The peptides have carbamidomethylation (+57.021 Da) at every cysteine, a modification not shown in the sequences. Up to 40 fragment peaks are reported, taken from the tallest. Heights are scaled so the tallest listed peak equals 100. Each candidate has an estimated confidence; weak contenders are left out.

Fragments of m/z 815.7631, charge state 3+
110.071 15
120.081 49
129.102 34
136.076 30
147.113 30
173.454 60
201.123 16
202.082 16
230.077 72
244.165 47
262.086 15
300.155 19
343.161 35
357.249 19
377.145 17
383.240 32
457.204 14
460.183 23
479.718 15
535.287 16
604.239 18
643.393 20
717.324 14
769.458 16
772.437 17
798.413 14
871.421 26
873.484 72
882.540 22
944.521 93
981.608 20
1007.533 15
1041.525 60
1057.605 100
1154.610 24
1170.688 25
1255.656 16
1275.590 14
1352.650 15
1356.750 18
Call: NDLNM[+15.9949]LSTALDAILATEFLHVK 99%
Modifications: oxidation on M5
Monoisotopic mass: 2444.2621 Da
Precursor mass error: +2.2 ppm
Intensity explained: 62%
Observed mass: 2444.267 Da
Residues whose order the peaks leave open: N1-D2, S7-L10, D11-A12, F18-L19, H20-V21
What each peak is:
110.071 15 Imm-H
120.081 49 Imm-F
129.102 34 y1-H2O
136.076 30 ?
147.113 30 y1
173.454 60 ?
201.123 16 int(LS)
202.082 16 a2
230.077 72 b2
244.165 47 ?
262.086 15 int(NM[+15.9949])
300.155 19 int(ALD)
343.161 35 b3
357.249 19 ?
377.145 17 ?
383.240 32 y3
457.204 14 b4
460.183 23 ?
479.718 15 ?
535.287 16 ?
604.239 18 b5
643.393 20 y5
717.324 14 b6
769.458 16 ?
772.437 17 y6
798.413 14 ?
871.421 26 ?
873.484 72 y7
882.540 22 ?
944.521 93 y8
981.608 20 ?
1007.533 15 ?
1041.525 60 ?
1057.605 100 y9
1154.610 24 ?
1170.688 25 y10
1255.656 16 ?
1275.590 14 b12
1352.650 15 ?
1356.750 18 y12

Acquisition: Species in the dataset: Sulfurospirillum multivorans and Sulfurospirillum cavolei NBRC 109482. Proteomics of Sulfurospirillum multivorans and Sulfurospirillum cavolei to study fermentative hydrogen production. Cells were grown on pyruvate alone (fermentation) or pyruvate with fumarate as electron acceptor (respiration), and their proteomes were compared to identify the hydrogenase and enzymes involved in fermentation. Experimental condition: material: cells; extract: crude extract, short SDS gel cleanup. Protein digestion was performed with trypsin. The measurements used Orbitrap Fusion as the mass spectrometer and HCD for fragmentation.